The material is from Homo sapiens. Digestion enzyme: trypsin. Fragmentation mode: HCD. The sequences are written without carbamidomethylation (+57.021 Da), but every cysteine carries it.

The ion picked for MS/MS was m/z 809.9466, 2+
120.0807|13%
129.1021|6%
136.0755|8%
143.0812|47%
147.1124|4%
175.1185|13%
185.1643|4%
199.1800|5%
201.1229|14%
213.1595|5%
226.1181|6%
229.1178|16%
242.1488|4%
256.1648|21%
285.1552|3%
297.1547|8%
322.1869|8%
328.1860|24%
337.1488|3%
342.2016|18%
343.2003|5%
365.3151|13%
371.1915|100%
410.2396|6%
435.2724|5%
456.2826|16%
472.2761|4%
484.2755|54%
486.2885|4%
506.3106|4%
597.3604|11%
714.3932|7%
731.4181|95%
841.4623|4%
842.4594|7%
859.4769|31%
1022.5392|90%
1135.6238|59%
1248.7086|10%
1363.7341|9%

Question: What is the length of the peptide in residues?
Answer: Number of residues: 13.

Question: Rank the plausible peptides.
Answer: [+43.0058]-VLDIIYQPQAIFR
Estimated confidence: confident

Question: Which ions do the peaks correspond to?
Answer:
| m/z | ion |
|---|---|
| 120.0807 | imm(F) |
| 136.0755 | imm(Y) |
| 143.0812 | b1 |
| 175.1185 | y1 |
| 201.1229 | internal-LD-CO |
| 226.1181 | internal-QP |
| 229.1178 | internal-LD |
| 256.1648 | b2 |
| 297.1547 | internal-PQA |
| 322.1869 | y2 |
| 342.2016 | internal-LDI |
| 343.2003 | a3 |
| 371.1915 | b3 |
| 410.2396 | internal-PQAI |
| 435.2724 | y3 |
| 456.2826 | a4 |
| 484.2755 | b4 |
| 506.3106 | y4 |
| 597.3604 | b5 |
| 714.3932 | y6-NH3 |
| 731.4181 | y6 |
| 859.4769 | y7 |
| 1022.5392 | y8 |
| 1135.6238 | y9 |
| 1248.7086 | y10 |
| 1363.7341 | y11 |

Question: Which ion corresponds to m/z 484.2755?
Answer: It is b4 at m/z 484.2755: the first 4 residues (VLDI), charge 1+.

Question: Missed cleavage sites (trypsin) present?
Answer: None present.

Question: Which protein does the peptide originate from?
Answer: Notchless protein homolog 1 (NLE1, Q9NVX2), residues 87 to 99.

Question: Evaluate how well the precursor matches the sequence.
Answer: Since the calculated m/z is 809.9512, the error works out to -5.7 ppm.